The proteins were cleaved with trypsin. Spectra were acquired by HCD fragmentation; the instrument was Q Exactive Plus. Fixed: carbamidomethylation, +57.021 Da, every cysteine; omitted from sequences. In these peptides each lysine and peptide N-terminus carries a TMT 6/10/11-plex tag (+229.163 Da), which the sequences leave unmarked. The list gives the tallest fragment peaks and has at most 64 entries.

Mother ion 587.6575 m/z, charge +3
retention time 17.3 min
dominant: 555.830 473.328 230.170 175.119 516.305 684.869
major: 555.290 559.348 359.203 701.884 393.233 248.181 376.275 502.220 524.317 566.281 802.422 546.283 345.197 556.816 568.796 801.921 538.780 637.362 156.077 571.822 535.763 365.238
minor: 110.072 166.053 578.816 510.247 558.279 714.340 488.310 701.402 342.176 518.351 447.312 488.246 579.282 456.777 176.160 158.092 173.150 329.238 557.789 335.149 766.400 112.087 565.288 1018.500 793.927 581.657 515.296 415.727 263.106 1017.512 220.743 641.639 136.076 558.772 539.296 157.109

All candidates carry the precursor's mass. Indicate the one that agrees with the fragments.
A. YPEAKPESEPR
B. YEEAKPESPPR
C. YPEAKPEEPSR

Answer: C

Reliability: very high
Assigned peaks: 112.087 = immonium R-NH3, 136.076 = immonium Y, 157.109 = y1-H2O, 158.092 = y1-NH3, 175.119 = y1, 230.170 = cleaved tag, 342.176 = y3-NH3, 359.203 = y3, 365.238 = a1, 393.233 = b1, 488.246 = y4, 524.317 = b5(2+), 571.822 = y8(2+), 581.657 = prec-H2O(3+), 637.362 = b7(2+), 684.869 = y10(2+), 701.884 = b8(2+), 714.340 = y6, 793.927 = b10(2+)